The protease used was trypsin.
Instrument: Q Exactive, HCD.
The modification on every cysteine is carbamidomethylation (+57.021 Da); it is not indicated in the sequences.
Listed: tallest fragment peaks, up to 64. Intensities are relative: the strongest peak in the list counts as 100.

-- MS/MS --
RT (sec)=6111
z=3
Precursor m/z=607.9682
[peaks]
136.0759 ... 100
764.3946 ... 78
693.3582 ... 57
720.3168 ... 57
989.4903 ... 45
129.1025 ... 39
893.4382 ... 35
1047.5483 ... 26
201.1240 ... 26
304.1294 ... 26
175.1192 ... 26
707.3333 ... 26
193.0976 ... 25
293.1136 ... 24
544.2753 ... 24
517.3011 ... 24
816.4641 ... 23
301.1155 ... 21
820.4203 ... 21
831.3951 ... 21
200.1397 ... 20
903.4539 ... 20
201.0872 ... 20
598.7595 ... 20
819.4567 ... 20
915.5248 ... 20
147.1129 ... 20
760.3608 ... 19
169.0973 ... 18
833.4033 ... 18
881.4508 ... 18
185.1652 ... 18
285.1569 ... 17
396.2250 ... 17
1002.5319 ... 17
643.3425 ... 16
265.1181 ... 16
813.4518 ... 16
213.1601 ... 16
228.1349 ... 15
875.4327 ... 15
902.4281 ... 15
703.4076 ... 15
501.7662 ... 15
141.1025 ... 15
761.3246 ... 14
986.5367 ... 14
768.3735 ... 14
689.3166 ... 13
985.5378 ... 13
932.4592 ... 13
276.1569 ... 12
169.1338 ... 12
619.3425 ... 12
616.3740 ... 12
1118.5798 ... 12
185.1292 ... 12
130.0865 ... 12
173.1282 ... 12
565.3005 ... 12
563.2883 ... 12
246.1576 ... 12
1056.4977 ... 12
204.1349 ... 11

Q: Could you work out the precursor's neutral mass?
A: Subtract 1.00728 from the m/z and multiply the result by 3: 1820.883 Da.

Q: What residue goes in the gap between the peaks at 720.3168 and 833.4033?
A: Measured gap 113.0865 versus residue mass 113.0841: a match to leucine or isoleucine (L/I).

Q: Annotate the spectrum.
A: {"y(1) +K": 147.1129, "y(2) +E": 276.1569, "y(5) +AAV": 517.3011, "y(6) +V": 616.3740, "y(7) +S": 703.4076, "y(9) +GD": 875.4327, "y(10) +G": 932.4592, "y(11) +G": 989.4903, "b(6)": 720.3168, "b(7) +I": 833.4033, "y(1)-H2O": 129.1025, "y(1)-NH3": 130.0865, "b(2)-NH3": 169.0973}

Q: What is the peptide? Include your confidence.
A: KGCCTIIGGGDSVAAVEK - 0.99

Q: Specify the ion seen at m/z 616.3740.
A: m/z 616.3740: y(6), the last 6 residues (VAAVEK), charge 1+.